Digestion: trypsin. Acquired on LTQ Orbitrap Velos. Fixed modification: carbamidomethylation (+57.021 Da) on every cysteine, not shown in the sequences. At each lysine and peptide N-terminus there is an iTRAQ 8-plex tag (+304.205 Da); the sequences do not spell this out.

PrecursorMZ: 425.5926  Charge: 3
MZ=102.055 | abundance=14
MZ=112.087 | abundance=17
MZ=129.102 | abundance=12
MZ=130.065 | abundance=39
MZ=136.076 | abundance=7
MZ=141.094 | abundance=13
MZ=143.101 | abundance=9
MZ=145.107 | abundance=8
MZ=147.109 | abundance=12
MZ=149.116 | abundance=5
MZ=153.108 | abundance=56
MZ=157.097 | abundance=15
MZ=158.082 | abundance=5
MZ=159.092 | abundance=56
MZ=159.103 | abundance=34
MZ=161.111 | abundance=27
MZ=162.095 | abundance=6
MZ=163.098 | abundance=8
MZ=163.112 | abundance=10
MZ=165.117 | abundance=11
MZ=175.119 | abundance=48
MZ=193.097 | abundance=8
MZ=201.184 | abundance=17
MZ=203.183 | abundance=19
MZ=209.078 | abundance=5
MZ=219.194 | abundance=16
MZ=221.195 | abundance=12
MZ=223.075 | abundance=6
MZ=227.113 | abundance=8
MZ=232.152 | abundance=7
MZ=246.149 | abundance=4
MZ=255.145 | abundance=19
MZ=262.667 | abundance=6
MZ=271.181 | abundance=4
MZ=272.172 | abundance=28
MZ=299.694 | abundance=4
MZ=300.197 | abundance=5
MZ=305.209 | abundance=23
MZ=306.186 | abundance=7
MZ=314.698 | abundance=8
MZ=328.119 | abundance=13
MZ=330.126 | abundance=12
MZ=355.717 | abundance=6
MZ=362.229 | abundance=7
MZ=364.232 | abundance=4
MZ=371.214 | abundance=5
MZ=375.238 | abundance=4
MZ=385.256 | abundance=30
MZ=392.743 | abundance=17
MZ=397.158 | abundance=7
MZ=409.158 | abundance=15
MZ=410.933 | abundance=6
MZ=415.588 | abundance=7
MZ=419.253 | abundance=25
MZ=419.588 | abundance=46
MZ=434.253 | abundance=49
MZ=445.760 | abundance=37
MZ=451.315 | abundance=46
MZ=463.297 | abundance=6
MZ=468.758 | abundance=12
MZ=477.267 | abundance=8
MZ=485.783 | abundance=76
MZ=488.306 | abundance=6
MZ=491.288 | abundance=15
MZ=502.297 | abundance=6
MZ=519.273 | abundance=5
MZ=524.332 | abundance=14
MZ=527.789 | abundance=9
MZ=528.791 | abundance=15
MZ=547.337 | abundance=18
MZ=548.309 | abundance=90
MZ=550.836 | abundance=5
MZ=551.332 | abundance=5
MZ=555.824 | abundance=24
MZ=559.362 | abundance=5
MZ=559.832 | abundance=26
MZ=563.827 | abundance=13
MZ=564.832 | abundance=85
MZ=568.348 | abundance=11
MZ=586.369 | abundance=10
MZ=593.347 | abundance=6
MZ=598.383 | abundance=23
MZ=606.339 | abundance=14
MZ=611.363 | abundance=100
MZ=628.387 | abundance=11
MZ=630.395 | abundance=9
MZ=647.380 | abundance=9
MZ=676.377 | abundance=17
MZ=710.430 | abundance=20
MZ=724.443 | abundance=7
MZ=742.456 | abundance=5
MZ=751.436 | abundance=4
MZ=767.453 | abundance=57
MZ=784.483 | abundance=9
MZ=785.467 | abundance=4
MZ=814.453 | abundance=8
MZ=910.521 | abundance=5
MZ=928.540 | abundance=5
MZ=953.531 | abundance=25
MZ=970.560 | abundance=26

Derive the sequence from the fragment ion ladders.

Precursor m/z 425.5926, charge 3+, neutral mass 1273.756 Da.

Starting from water plus a proton (19.018), the y series reads from the C-terminus:
y1 175.119: +156.101 = R
y2 272.172: +97.053 = P
y3 385.256: +113.084 = L/I
y5 628.387: +243.131 = a mass that would fit R + S
y ion 784.483: +156.096 = a mass that would fit R, or G + V
From the final y ion to the full peptide (MH+): 490.28 = W with the terminal +304.21

The b ions, taken from the N-terminus, build up from a proton (1.007):
b1 491.288: +490.281 = W with the terminal +304.21
b2 548.309: +57.021 = G
b3 647.380: +99.071 = V

Reading, N- to C-terminus: WGV[243.131]LPR (unresolved stretches are given as masses). L stands for leucine or isoleucine, which have the same mass.

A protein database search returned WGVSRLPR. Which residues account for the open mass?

SR weighs 243.133, for the gap of 243.131.
Calculated mass 1273.756 Da; observed 1273.756 Da.

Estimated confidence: 99%
Matched peaks: [(112.087, "R-NH3 immonium"), (159.092, "W immonium"), (175.119, "y1"), (255.145, "y2-NH3"), (262.667, "y4-NH3++"), (271.181, "y4++"), (272.172, "y2"), (306.186, "y5-NH3++"), (314.698, "y5++"), (355.717, "y6-NH3++"), (364.232, "y6++"), (385.256, "y3"), (392.743, "y7++"), (419.588, "precursor-H2O+++"), (445.760, "b5++"), (463.297, "a1"), (491.288, "b1"), (502.297, "b6++"), (524.332, "y4-NH3"), (548.309, "b2"), (550.836, "b7++"), (611.363, "y5-NH3"), (628.387, "y5"), (647.380, "b3"), (710.430, "y6-NH3"), (767.453, "y7-NH3"), (784.483, "y7")]